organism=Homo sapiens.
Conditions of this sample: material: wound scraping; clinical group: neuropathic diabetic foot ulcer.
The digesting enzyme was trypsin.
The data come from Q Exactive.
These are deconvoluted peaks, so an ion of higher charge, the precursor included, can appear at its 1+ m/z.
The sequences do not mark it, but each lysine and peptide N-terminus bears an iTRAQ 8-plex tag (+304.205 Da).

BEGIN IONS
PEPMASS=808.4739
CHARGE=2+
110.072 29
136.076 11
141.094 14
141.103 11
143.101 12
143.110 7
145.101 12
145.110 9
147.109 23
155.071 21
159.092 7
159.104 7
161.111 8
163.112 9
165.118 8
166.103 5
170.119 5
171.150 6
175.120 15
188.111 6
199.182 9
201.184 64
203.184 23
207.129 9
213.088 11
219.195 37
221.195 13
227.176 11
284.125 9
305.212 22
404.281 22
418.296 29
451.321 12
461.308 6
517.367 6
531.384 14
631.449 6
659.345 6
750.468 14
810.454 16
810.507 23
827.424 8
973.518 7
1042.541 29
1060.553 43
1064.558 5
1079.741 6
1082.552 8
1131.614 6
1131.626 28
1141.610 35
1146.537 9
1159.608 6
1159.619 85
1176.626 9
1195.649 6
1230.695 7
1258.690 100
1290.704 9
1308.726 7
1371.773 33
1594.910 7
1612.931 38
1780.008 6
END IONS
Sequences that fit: {"RHPDYSVVLLL": 0.99}
Molecular formula: C68[13C]7H122N19[15N]O19 | Precursor error: -4.2 ppm | Intensity explained: 42% | Bonds covered: 6 of 10 | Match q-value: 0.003 | Protein match: Albumin (ALB, P02768) | Protein positions: 361-371 | Species: Homo sapiens | Specificity: one end was not made by the enzyme | Order not shown by the fragments: R1-D4
Peak annotations: 110.072 -> Imm-H, 136.076 -> Imm-Y, 227.176 -> y2-H2O, 305.212 -> whole tag, 810.454 -> b4, 973.518 -> b5, 1042.541 -> b6-H2O, 1060.553 -> b6, 1131.626 -> a7, 1141.610 -> b7-H2O, 1159.619 -> b7, 1230.695 -> a8, 1258.690 -> b8, 1371.773 -> b9